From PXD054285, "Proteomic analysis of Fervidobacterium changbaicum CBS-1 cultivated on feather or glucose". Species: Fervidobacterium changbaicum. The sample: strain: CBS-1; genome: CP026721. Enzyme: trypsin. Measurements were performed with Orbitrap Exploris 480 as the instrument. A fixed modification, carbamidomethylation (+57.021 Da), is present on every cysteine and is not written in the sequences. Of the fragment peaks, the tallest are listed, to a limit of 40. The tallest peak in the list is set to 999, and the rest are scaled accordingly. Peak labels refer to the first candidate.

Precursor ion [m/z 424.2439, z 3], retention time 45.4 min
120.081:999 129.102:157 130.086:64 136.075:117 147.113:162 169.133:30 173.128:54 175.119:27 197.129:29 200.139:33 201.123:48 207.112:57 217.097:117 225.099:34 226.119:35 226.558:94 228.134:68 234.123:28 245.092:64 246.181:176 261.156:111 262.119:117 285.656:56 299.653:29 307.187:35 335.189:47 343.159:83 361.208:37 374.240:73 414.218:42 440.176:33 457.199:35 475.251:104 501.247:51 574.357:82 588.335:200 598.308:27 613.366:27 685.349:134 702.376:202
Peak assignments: y1 (147.113); y2 (261.156); y3 (374.240); y5 (574.357); b3 (414.218); b4 (501.247); b5²⁺ (299.653); y1-H2O (129.102); y1-NH3 (130.086); imm(Y) (136.075)
Sequence: YIHSPVSIINK
Reliability: 99%
Modified residues: none | Intensity explained: 23% | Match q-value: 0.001 | Protein: M42 family peptidase (CBS1_04250, A0ABX5QRI4) | Taxon: Fervidobacterium changbaicum | Precursor neutral mass: 1269.710 Da